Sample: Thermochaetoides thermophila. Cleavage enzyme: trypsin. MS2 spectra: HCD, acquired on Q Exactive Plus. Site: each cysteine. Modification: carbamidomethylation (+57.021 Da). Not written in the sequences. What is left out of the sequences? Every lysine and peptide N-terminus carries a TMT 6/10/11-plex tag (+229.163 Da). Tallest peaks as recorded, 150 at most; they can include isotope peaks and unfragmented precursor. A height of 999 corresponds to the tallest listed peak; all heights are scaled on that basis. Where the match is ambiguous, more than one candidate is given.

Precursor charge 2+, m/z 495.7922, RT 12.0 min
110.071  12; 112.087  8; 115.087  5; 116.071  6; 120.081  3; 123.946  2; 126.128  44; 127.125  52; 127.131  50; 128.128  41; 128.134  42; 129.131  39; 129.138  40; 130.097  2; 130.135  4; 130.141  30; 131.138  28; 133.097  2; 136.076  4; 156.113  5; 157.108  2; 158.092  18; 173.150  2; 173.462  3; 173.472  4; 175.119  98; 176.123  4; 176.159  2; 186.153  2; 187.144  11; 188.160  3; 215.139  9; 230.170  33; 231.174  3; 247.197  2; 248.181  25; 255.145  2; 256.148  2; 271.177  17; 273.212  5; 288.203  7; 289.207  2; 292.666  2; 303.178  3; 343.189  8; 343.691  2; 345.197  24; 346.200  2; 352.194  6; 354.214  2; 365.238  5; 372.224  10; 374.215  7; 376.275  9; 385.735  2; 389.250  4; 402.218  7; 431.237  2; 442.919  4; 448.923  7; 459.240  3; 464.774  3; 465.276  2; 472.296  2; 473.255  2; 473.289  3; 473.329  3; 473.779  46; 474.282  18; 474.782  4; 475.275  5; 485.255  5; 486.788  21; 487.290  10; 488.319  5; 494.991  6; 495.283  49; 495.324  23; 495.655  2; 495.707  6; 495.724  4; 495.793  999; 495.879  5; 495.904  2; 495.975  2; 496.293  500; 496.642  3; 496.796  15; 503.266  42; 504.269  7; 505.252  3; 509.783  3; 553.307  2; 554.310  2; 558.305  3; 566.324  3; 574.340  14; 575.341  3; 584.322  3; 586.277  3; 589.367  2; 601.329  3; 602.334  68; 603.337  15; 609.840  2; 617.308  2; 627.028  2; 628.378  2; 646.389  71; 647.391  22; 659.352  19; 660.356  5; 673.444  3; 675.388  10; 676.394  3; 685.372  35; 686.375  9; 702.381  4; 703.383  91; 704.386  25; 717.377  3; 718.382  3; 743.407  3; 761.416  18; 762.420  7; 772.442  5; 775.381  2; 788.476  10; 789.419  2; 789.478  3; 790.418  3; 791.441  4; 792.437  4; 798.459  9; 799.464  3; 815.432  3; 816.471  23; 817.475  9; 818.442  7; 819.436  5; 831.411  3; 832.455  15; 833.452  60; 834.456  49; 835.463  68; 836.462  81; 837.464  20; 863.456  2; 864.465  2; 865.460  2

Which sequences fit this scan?
DGTVTLR
Reliability: 99%
Other contenders: none found

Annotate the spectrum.
y1 (175.119), y2 (288.203), y3 (389.250), y4 (488.319), y5 (589.367), y6 (646.389), b1 (345.197), b2 (402.218), b3 (503.266), b4 (602.334), b5 (703.383), b6 (816.471), y1-18 (157.108), y1-17 (158.092), y2-17 (271.177), y3-17 (372.224), y6-18 (628.378), b3-18 (485.255), b4-18 (584.322), b5-18 (685.372), b6-18 (798.459), a3 (475.275), a4 (574.340), a5 (675.388), a6 (788.476), precursor-18^2 (486.788), precursor^2 (495.793), internal TL-28 (187.144), internal TL (215.139), immonium R-17 (112.087), cleaved tag (230.170), reporter ion (126.128), reporter ion (127.125), reporter ion (127.131), reporter ion (128.128), reporter ion (128.134), reporter ion (129.131), reporter ion (129.138), reporter ion (130.135), reporter ion (130.141), reporter ion (131.138), y1 isotope (176.123), cleaved tag isotope (231.174), y2 isotope (289.207), b1 isotope (346.200), precursor-18^2 isotope (487.290), b3 isotope (504.269), a4 isotope (575.341), b4 isotope (603.337), y6 isotope (647.391), a5 isotope (676.394), b5-18 isotope (686.375), b5 isotope (704.386), a6 isotope (789.478), b6-18 isotope (799.464), b6 isotope (817.475)

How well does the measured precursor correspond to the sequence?
The m/z calculates to 495.7927, so the error is -1.0 ppm.

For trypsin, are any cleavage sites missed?
None present.